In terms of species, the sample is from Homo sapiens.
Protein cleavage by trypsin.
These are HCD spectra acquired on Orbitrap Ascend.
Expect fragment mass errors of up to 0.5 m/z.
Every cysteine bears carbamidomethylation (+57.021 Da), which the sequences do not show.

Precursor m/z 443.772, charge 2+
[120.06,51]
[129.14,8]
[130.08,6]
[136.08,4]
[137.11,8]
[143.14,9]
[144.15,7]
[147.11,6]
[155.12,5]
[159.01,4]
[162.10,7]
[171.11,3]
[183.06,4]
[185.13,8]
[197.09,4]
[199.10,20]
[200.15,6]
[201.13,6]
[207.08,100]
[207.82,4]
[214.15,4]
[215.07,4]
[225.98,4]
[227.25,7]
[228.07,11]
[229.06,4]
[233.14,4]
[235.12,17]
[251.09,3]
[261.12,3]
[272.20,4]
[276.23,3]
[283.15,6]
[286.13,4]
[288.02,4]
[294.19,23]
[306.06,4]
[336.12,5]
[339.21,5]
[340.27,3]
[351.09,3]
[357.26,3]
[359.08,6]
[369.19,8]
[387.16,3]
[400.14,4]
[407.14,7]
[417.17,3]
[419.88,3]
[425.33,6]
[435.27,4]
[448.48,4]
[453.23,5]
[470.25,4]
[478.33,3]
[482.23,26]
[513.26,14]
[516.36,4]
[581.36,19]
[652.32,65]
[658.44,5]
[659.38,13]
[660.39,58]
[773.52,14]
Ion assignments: imm(F) (120.06), y1 (185.13), a2 (199.10), b2 (227.25), y2 (272.20), y3 (400.14), y4 (513.26), y5 (660.39), y6 (773.52)
Putative IDs:
1) LLFLQSR[+10.0083]: confident
Mods: a heavy SILAC label on R7 | Formula: C35[13C]6H69N7[15N]4O10 | Explained intensity: 27% | Species: Homo sapiens | Observed mass: 885.529 Da | Order taken from the database: none